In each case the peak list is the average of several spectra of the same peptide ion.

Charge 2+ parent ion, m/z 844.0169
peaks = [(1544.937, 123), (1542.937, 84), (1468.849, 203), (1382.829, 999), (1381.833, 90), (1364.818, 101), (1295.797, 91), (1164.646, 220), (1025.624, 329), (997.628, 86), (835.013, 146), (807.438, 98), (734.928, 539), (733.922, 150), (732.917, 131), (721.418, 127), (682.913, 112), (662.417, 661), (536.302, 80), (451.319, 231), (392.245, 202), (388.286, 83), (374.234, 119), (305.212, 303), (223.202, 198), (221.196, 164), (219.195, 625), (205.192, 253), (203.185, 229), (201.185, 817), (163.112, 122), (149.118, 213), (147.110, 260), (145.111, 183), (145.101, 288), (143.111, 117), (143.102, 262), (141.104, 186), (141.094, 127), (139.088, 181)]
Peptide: [iTRAQ8plex]-SGSGK[iTRAQ8plex]PNK[iTRAQ8plex], 99%
Mods: an iTRAQ 8-plex tag on the N-terminus, an iTRAQ 8-plex tag on K5 and an iTRAQ 8-plex tag on K8
Residues the ladder does not order: G2-S3, G4-K5, P6-N7
Assigned peaks:
305.21  intact tag
392.25  b1+
451.32  y1+
536.30  b3+
662.42  y3+
835.01  precursor-H2O++
997.63  a5+
1025.62  b5+
1295.80  y7+

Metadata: Species sampled: Escherichia coli. The spectra were recorded with HCD fragmentation.